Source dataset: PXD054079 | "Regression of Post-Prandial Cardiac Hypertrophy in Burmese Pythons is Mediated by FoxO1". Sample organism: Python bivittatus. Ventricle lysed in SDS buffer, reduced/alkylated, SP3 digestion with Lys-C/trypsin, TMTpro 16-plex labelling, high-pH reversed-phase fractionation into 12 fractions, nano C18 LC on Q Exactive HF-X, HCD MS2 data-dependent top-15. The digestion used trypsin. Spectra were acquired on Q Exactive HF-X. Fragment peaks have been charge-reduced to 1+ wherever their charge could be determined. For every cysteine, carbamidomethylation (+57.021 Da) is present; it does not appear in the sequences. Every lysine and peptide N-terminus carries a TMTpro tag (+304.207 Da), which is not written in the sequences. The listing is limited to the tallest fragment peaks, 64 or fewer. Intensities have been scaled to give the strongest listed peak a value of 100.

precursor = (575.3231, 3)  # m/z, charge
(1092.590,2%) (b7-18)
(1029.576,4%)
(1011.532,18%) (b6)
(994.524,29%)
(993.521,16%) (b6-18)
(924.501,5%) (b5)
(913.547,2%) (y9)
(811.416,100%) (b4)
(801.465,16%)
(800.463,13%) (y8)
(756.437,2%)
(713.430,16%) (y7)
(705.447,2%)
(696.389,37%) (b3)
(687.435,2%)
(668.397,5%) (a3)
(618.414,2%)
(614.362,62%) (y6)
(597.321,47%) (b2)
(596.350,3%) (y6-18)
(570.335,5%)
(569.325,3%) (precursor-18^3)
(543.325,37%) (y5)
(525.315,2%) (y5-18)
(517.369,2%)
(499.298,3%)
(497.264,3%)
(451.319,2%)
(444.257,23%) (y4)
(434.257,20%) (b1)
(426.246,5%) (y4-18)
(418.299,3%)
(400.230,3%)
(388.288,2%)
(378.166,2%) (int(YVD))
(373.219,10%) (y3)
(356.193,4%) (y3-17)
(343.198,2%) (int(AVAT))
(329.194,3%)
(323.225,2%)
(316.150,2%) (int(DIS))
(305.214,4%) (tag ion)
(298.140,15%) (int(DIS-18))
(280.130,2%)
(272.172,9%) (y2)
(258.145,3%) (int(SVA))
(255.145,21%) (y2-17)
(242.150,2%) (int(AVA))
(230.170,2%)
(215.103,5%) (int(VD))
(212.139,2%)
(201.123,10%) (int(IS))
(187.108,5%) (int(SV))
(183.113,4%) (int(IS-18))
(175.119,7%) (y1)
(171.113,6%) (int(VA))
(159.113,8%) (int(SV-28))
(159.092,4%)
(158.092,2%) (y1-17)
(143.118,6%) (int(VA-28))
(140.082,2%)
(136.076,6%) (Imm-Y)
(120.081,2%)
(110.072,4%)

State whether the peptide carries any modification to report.
None to report.

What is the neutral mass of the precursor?
1722.947 Da, found by subtracting 1.00728 from the m/z and multiplying the difference by 3.

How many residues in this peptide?
Peptide length = 13 residues.

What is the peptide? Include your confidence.
1. EYVDISVAVATPR [0.99]

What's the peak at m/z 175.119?
m/z 175.119 corresponds to y1, i.e. the last residue (R), charge 1+.